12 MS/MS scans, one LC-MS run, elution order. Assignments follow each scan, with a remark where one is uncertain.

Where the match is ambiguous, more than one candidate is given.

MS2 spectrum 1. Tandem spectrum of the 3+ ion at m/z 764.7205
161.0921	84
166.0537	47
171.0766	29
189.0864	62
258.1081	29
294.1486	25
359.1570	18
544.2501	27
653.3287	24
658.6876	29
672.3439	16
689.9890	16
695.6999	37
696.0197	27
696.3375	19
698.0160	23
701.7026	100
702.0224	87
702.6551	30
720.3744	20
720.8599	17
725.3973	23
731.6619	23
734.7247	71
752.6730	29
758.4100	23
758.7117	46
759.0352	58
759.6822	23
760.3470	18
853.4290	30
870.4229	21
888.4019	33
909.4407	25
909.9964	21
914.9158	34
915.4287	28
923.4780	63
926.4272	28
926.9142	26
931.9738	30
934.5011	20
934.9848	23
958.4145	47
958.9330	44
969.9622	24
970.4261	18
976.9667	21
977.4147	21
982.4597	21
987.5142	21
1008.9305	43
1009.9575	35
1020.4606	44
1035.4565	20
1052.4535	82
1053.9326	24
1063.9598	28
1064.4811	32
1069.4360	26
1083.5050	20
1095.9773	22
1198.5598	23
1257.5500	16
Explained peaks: [(653.33, "y_5"), (853.43, "y_7"), (982.46, "y_8"), (1083.51, "y_9"), (1198.56, "y_10"), (870.42, "y_15++"), (934.50, "y_16++"), (698.02, "y_18+++"), (720.37, "b_13++"), (1009.96, "b_18++"), (758.71, "precursor-H2O+++"), (759.04, "precursor-NH3+++")]
Suggested sequence: AESHKDLGKKDTETVYSEVR
Confidence: probable
Other contenders: none close
Modified residues: none
Error: +0.1 ppm
Matched intensity: 16%
Protein's organism: Homo sapiens

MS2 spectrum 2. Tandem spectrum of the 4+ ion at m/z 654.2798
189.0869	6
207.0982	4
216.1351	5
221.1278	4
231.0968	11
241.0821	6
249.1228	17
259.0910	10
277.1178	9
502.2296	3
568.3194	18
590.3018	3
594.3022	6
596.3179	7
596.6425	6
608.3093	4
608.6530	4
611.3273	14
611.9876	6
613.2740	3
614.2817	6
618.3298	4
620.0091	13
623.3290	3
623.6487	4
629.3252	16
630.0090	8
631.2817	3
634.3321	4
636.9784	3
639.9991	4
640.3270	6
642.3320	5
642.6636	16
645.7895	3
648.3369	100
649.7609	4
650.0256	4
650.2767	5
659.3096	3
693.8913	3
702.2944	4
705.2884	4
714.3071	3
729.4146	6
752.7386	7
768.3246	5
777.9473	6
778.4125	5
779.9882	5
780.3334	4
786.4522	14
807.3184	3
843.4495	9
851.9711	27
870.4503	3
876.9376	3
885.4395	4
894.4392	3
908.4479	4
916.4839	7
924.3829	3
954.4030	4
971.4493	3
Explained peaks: [(207.10, "y_2"), (502.23, "y_5"), (631.28, "y_6"), (768.32, "y_7"), (954.40, "y_9"), (649.76, "y_13++"), (714.31, "y_14++"), (807.32, "y_16++"), (779.99, "y_22+++"), (277.12, "b_2"), (870.45, "b_7"), (189.09, "y_2-H2O"), (613.27, "y_6-H2O"), (705.29, "y_14-H2O++"), (650.28, "b_11-NH3++"), (249.12, "a_2"), (650.03, "precursor-NH3++++"), (780.33, "y_22+++ isotope")]
Suggested sequence: FESKSYKMADEAGSEADHEGTHST
Confidence: probable
Other contenders: none close
Modified residues: none
Error: -0.9 ppm
Matched intensity: 18%
Protein's organism: Homo sapiens

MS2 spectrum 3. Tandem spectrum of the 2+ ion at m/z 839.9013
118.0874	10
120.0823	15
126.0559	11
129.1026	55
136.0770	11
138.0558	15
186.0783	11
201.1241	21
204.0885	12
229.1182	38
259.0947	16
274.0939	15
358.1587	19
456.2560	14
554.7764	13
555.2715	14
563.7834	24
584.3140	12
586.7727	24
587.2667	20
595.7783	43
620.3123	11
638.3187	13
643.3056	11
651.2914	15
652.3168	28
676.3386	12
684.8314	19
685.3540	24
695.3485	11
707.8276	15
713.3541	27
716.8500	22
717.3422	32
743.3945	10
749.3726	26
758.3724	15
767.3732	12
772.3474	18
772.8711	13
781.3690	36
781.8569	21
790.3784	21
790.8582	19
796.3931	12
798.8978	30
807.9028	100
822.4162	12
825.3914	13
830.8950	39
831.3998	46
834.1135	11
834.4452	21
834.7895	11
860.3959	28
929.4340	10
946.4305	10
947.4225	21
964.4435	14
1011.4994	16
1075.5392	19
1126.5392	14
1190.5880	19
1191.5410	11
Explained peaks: [(118.09, "y_1"), (456.26, "b_4"), (584.31, "b_5"), (713.35, "b_6"), (860.40, "b_7"), (947.42, "b_8"), (1075.54, "b_9"), (1190.59, "b_10"), (595.78, "b_10++"), (652.32, "b_11++"), (716.85, "b_12++"), (781.37, "b_13++"), (229.12, "y_2-H2O"), (358.16, "y_3-H2O"), (695.35, "b_6-H2O"), (796.39, "b_7-CH4SO"), (929.43, "b_8-H2O"), (1126.54, "b_10-CH4SO"), (586.77, "b_10-H2O++"), (587.27, "b_10-NH3++"), (643.31, "b_11-H2O++"), (707.83, "b_12-H2O++"), (772.35, "b_13-H2O++"), (772.87, "b_13-NH3++"), (807.90, "precursor-CH4SO++"), (830.90, "precursor-H2O++"), (831.40, "precursor-NH3++"), (259.09, "internal-EE"), (717.34, "b_12++ isotope")]
Suggested sequence: EGLRQEM(+15.99)SKDLEEV
Confidence: secure
Other contenders: none close
Modified residues: oxidation on M7
Error: +0.0 ppm
Matched intensity: 55%
Protein's organism: Homo sapiens

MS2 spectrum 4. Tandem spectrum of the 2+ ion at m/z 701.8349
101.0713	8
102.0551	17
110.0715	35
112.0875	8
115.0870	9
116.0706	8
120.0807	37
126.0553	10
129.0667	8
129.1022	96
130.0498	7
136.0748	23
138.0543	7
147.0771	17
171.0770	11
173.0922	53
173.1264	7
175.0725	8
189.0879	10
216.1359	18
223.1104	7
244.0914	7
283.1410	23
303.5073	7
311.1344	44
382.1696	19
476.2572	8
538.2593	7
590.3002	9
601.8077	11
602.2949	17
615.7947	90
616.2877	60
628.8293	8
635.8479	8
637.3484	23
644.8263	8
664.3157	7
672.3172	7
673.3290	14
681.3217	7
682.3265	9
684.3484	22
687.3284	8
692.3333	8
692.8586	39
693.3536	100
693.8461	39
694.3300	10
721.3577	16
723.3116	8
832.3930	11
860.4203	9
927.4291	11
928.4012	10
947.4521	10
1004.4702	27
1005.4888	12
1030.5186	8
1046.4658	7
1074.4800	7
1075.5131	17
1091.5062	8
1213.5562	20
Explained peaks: [(173.09, "y_2"), (476.26, "y_4"), (590.30, "y_5"), (721.36, "y_6"), (311.13, "b_4"), (382.17, "b_5"), (682.33, "b_8"), (927.43, "b_10"), (1074.48, "b_11"), (615.79, "b_12++"), (664.32, "b_13++"), (860.42, "y_7-NH3"), (947.45, "y_8-NH3"), (1004.47, "y_9-NH3"), (1075.51, "y_10-NH3"), (538.26, "y_10-NH3++"), (601.81, "y_12-H2O++"), (602.29, "y_12-NH3++"), (1213.56, "b_12-NH3"), (283.14, "a_4"), (101.07, "imm Q"), (112.09, "imm R-NH3"), (120.08, "imm F"), (616.29, "b_12++ isotope"), (1005.49, "y_9-NH3 isotope")]
Suggested sequence: (-17.03)-QAGAAGSRMNFRPG
Confidence: secure
Other contenders: none close
Modified residues: cyclisation to pyroglutamate on the N-terminus
Error: -1.4 ppm
Matched intensity: 45%
Protein's organism: Homo sapiens

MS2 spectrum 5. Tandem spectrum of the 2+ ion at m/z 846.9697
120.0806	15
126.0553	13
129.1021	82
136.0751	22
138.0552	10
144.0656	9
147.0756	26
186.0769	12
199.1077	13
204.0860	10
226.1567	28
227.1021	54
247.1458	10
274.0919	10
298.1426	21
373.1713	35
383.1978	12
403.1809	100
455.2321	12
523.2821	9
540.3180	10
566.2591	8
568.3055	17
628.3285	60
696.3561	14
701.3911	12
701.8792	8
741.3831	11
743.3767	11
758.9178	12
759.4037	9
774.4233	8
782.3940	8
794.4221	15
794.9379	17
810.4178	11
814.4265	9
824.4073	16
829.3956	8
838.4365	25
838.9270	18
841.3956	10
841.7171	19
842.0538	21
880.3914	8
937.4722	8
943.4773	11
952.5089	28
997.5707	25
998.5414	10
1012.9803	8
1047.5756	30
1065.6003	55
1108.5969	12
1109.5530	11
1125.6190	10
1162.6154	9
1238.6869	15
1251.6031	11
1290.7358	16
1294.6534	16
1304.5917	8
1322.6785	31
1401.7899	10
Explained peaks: [(403.18, "y_4"), (628.33, "y_6"), (741.38, "y_7"), (997.57, "y_10"), (1125.62, "y_11"), (1238.69, "y_12"), (1401.79, "y_13"), (701.39, "y_13++"), (455.23, "b_3"), (568.31, "b_4"), (696.36, "b_5"), (824.41, "b_7"), (952.51, "b_8"), (1065.60, "b_9"), (1162.62, "b_10"), (1290.74, "b_11"), (758.92, "b_13++"), (794.42, "b_14++"), (1108.60, "y_11-NH3"), (774.42, "y_14-NH3++"), (1047.58, "b_9-H2O"), (540.32, "a_4"), (838.44, "precursor-NH3++"), (199.11, "internal-PE-CO"), (226.16, "internal-PK"), (227.10, "internal-PE"), (523.28, "internal-PKPEA"), (136.08, "imm Y"), (838.93, "precursor-NH3++ isotope")]
Suggested sequence: KYYLQGAKIPKPEAS
Confidence: secure
Other contenders: none close
Modified residues: none
Error: +0.1 ppm
Matched intensity: 56%
Protein's organism: Homo sapiens

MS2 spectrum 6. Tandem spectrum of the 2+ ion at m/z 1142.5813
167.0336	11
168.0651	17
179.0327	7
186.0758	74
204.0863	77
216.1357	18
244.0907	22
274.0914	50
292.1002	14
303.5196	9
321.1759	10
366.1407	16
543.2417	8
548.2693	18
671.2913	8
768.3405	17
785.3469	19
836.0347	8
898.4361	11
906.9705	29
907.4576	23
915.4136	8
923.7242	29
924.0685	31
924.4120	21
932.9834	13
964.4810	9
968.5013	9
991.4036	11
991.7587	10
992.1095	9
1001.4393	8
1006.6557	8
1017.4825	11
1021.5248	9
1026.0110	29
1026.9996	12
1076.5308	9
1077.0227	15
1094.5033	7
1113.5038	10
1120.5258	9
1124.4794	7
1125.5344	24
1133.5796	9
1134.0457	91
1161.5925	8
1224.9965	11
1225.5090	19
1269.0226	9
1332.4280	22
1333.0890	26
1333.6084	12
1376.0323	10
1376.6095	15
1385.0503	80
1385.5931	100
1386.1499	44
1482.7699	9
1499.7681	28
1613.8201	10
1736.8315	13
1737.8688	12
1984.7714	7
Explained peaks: [(548.27, "y_5"), (1161.59, "y_10"), (1499.77, "y_13"), (1613.82, "y_14"), (906.97, "y_16++"), (964.48, "y_17++"), (244.09, "b_2"), (543.24, "b_5"), (671.29, "b_6"), (785.35, "b_7"), (1736.83, "b_15"), (932.98, "b_16++"), (968.50, "b_17++"), (1026.01, "b_18++"), (1076.53, "b_19++"), (1482.77, "y_13-NH3"), (898.44, "y_16-NH3++"), (1077.02, "y_19-NH3++"), (1017.48, "b_18-NH3++"), (1133.58, "precursor-H2O++"), (1134.05, "precursor-NH3++"), (907.46, "y_16++ isotope")]
Suggested sequence: NEIDAQNPQIKRITDKADTN
Confidence: secure
Other contenders: none close
Modified residues: none
Error: +1.1 ppm
Matched intensity: 31%
Protein's organism: Homo sapiens

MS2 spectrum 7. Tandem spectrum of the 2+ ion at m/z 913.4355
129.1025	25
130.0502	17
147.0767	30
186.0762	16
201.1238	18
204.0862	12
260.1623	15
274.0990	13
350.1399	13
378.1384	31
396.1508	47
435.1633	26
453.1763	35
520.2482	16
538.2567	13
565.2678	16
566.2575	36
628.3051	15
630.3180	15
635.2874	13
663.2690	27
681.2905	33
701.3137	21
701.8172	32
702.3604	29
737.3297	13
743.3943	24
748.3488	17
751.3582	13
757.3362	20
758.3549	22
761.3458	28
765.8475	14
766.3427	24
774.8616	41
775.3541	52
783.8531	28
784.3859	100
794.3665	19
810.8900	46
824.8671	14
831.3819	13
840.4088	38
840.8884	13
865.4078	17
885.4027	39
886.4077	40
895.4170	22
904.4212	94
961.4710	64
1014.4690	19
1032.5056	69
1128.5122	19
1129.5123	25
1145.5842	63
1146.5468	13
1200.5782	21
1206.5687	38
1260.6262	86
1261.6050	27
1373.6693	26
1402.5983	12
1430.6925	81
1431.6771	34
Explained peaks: [(147.08, "y_1"), (260.16, "y_2"), (904.42, "y_9"), (961.47, "y_10"), (1032.51, "y_11"), (1145.58, "y_12"), (1260.63, "y_13"), (1373.67, "y_14"), (1430.69, "y_15"), (784.39, "y_16++"), (396.15, "b_3"), (453.18, "b_4"), (566.26, "b_5"), (681.29, "b_6"), (794.37, "b_7"), (865.41, "b_8"), (748.35, "b_15++"), (783.85, "b_16++"), (840.41, "b_17++"), (130.05, "y_1-NH3"), (886.41, "y_9-H2O"), (1014.47, "y_11-H2O"), (378.14, "b_3-H2O"), (435.16, "b_4-H2O"), (663.27, "b_6-H2O"), (774.86, "b_16-H2O++"), (775.35, "b_16-NH3++"), (831.38, "b_17-H2O++"), (538.26, "a_5"), (1431.68, "y_15 isotope")]
Suggested sequence: EEHGIDLAGSDRGASALQ
Confidence: secure
Other contenders: none close
Modified residues: none
Error: -2.1 ppm
Matched intensity: 63%
Protein's organism: Homo sapiens

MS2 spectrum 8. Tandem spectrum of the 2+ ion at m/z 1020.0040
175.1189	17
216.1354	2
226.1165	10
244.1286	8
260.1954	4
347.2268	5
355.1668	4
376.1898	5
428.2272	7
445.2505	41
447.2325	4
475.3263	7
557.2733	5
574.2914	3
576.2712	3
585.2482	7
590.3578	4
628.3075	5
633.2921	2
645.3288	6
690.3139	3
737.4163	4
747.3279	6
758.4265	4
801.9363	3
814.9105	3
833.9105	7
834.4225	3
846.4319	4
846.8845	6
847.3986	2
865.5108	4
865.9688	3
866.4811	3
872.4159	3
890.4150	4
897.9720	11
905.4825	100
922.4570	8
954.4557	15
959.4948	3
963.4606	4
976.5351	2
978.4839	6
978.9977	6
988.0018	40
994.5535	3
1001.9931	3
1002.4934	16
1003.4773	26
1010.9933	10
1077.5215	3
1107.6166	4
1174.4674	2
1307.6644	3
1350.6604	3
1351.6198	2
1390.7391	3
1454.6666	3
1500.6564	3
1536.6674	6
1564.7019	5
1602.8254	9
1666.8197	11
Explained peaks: [(260.20, "y_2"), (347.23, "y_3"), (475.33, "y_4"), (590.36, "y_5"), (737.42, "y_6"), (865.51, "y_7"), (994.55, "y_8"), (1107.62, "y_9"), (1666.82, "y_14"), (833.91, "y_14++"), (897.97, "y_15++"), (585.25, "b_5"), (1174.47, "b_10"), (1564.70, "b_13"), (846.88, "b_14++"), (890.42, "b_15++"), (954.46, "b_16++"), (976.54, "y_8-H2O"), (1390.74, "y_12-CH4SO"), (1602.83, "y_14-CH4SO"), (865.97, "y_15-CH4SO++"), (355.17, "b_3-H2O"), (1536.67, "a_13"), (988.00, "precursor-CH4SO++"), (1010.99, "precursor-H2O++"), (834.42, "y_14++ isotope"), (847.40, "b_14++ isotope"), (866.48, "y_15-CH4SO++ isotope")]
Suggested sequence: (+42.01)-SDKPDM(+15.99)AEIEKFDKSKL
Confidence: secure
Other contenders: none close
Modified residues: acetylation on the N-terminus and oxidation on M6
Error: +0.3 ppm
Matched intensity: 36%
Protein's organism: Homo sapiens

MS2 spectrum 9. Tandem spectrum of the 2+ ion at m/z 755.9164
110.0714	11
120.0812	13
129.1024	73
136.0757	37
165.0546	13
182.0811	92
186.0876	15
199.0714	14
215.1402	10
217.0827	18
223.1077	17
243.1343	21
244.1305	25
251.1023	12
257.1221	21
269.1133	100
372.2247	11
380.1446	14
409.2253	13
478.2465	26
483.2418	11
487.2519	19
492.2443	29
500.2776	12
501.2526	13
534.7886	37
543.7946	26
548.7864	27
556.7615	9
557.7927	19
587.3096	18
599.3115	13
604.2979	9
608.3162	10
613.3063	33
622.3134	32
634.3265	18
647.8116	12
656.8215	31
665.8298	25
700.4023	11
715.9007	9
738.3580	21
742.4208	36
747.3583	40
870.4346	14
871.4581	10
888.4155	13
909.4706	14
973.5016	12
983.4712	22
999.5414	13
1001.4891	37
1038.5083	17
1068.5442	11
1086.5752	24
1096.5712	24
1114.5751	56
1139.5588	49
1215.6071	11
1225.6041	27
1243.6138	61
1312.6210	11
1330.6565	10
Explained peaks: [(244.13, "y_2"), (372.22, "y_3"), (500.28, "y_4"), (587.31, "y_5"), (700.40, "y_6"), (186.09, "b_2"), (257.12, "b_3")]
Suggested sequence: GQALEQAIISQKPQ
Confidence: probable
Other contenders: none close
Modified residues: none
Error: +2.1 ppm
Matched intensity: 8%
Protein's organism: Homo sapiens

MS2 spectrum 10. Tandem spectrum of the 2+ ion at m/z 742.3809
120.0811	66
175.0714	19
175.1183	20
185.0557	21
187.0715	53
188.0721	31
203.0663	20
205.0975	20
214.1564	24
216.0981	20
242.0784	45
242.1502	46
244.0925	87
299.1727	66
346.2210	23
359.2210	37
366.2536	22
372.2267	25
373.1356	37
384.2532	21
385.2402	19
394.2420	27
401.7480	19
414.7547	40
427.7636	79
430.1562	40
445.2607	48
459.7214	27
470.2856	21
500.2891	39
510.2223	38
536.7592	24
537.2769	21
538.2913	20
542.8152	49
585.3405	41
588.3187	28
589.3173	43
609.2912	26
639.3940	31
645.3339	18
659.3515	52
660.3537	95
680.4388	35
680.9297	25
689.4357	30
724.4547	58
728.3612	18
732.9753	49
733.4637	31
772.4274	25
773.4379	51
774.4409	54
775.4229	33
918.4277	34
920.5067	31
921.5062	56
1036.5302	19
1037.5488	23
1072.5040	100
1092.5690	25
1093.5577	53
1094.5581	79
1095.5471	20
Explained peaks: [(510.22, "y_5"), (609.29, "y_6"), (918.43, "y_9"), (459.72, "y_9++"), (1072.50, "y_11"), (536.76, "y_11++"), (242.15, "b_2"), (299.17, "b_3"), (394.24, "b_4-H2O"), (214.16, "a_2")]
Suggested sequence: QLGLPGPPDVPDHAA
Confidence: probable
Other contenders: none close
Modified residues: none
Error: +0.4 ppm
Matched intensity: 17%
Protein's organism: Homo sapiens

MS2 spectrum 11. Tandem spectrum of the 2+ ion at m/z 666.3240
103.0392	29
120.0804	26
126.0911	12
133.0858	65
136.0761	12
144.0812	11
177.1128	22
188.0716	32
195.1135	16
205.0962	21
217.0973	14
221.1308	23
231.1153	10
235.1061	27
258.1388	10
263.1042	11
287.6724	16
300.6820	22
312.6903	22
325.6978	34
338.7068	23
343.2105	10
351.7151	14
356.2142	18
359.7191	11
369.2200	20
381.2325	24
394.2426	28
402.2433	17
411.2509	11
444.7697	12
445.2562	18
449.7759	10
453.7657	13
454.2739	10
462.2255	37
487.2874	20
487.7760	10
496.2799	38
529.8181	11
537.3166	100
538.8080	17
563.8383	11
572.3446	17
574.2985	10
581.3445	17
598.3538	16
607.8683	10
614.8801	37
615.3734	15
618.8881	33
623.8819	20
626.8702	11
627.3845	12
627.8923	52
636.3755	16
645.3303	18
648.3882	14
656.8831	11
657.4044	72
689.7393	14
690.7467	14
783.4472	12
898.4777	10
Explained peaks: [(343.21, "y_3"), (537.32, "y_5"), (636.38, "y_6"), (783.45, "y_7"), (898.48, "y_8"), (263.10, "b_2"), (235.11, "a_2"), (120.08, "imm F")]
Suggested sequence: DFGNDFVPPAPR
Confidence: secure
Other contenders: none close
Modified residues: none
Error: +2.1 ppm
Matched intensity: 16%
Protein's organism: Homo sapiens

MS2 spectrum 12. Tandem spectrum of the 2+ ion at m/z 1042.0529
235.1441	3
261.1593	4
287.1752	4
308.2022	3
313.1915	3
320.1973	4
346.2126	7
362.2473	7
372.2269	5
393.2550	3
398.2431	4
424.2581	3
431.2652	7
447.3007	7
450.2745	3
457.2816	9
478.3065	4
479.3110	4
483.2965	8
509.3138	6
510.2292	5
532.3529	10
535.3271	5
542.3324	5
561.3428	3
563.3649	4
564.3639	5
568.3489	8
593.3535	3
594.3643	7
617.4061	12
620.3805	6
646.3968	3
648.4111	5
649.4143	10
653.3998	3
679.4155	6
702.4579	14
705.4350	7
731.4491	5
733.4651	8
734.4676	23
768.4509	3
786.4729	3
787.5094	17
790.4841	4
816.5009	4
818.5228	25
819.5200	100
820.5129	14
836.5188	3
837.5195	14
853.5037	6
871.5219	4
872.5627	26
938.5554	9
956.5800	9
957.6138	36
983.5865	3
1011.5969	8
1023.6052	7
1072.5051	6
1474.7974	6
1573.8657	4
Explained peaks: [(510.23, "y_5"), (1072.51, "y_11"), (1011.60, "b_10"), (1474.80, "b_15"), (1573.87, "b_16"), (983.59, "a_10")]
Suggested sequence: GVLSSRQLGLPGPPDVPDHAA
Confidence: uncertain
Other contenders: none close

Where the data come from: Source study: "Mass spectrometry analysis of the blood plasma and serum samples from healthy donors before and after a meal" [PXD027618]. Sampled organism(s): Homo sapiens. Sample conditions: material: blood serum; clinical group: healthy; extract: endogenous peptides (below 10 kDa ultrafiltrate, C18 desalted). The workflow contained no protease digestion step. Analysis was carried out on Q Exactive HF.